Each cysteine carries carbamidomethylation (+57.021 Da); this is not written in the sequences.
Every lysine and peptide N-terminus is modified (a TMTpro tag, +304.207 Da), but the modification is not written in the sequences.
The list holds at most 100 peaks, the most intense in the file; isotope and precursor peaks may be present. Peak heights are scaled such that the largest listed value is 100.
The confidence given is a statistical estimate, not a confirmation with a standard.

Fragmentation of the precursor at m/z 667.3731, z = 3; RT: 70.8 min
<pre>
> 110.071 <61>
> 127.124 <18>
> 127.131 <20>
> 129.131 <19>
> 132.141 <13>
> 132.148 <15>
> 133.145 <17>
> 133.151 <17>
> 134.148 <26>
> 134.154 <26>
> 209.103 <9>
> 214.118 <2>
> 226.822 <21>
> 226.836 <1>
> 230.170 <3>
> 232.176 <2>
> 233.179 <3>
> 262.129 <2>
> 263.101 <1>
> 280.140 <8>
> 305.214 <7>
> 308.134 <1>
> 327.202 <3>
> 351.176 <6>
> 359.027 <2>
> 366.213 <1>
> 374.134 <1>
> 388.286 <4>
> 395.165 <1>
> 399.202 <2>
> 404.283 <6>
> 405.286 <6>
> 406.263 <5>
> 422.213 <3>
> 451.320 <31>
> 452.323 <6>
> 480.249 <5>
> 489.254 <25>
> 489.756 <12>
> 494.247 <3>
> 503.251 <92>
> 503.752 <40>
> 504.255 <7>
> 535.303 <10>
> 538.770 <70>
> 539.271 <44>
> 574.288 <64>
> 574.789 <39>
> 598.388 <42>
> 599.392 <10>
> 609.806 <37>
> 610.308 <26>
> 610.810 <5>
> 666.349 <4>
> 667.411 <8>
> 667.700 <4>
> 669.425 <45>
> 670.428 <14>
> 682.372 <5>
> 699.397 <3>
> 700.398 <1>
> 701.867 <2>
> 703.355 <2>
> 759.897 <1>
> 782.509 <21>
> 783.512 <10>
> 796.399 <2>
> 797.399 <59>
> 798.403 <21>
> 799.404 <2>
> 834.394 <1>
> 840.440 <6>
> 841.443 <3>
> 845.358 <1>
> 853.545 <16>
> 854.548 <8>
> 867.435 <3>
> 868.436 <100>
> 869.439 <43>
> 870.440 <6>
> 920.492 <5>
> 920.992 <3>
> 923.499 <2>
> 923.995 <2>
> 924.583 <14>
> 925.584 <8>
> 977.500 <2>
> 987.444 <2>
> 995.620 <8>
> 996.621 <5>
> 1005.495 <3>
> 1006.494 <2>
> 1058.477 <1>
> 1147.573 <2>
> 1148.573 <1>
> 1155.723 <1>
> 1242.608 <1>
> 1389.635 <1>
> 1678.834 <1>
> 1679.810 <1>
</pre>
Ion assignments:
immonium H: 110.071
reporter: 127.124
reporter: 127.131
reporter: 129.131
reporter: 132.141
reporter: 132.148
reporter: 133.145
reporter: 133.151
reporter: 134.148
reporter: 134.154
internal-AH: 209.103
internal-AAA: 214.118
internal-FD: 263.101
internal-AHA: 280.140
intact tag: 305.214
internal-AAAL: 327.202
internal-AHAA: 351.176
internal-DAHA: 395.165
b1: 406.263
y1: 451.320
y1 iso1: 452.323
b6-H2O++: 494.247
b6++: 503.251
b6++ iso1: 503.752
b6++ iso2: 504.255
b2: 535.303
b7++: 538.770
b7++ iso1: 539.271
b8++: 574.288
b8++ iso1: 574.789
y2: 598.388
y2 iso1: 599.392
b9++: 609.806
b9++ iso1: 610.308
b9++ iso2: 610.810
y3: 669.425
y3 iso1: 670.428
b3: 682.372
b11++: 701.867
y4: 782.509
y4 iso1: 783.512
b4: 797.399
b4 iso1: 798.403
b4 iso2: 799.404
a5: 840.440
a5 iso1: 841.443
y5: 853.545
y5 iso1: 854.548
b5: 868.436
b5 iso1: 869.439
b5 iso2: 870.440
y6: 924.583
y6 iso1: 925.584
a6: 977.500
y7: 995.620
y7 iso1: 996.621
b6: 1005.495
b6 iso1: 1006.494
b8: 1147.573
b8 iso1: 1148.573
ID: TEFDAHAAALAFK (confident)
Modified residues: only the fixed ones
Molecular formula: C80[13C]14H144N18[15N]4O25
Monoisotopic mass: 1999.1024 Da
Share of listed intensity explained: 89%
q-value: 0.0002
From protein: Elongation factor G 1 (fusA1, Q6MJ13)
Location: 309-321
Order taken from the database: none

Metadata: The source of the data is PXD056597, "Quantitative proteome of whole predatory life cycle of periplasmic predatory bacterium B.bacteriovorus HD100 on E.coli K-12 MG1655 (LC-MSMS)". Species: Bdellovibrio bacteriovorus HD100. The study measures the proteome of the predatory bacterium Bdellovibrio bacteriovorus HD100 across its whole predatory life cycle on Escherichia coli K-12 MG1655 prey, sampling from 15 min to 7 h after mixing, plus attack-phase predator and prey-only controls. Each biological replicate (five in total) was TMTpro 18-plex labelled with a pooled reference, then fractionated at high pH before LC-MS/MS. Sample details: strain: HD100 and K-12 MG1655; material: cell pellet; genotype: wild type; medium: Ca/HEPES buffer. Protein digestion was performed with trypsin. Instrument | Orbitrap Fusion Lumos.